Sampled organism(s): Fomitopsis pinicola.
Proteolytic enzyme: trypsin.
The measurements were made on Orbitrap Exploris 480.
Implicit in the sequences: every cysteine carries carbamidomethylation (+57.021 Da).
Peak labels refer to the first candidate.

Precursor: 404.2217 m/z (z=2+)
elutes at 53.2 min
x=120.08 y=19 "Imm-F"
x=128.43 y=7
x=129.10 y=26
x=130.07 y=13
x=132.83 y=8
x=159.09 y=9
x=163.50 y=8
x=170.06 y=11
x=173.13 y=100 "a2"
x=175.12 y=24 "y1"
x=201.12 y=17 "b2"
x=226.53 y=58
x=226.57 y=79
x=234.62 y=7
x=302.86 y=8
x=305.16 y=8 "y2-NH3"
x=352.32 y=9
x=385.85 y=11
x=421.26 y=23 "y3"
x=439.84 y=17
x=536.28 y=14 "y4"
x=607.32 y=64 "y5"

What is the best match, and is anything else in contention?
1) SIADVFR: 95%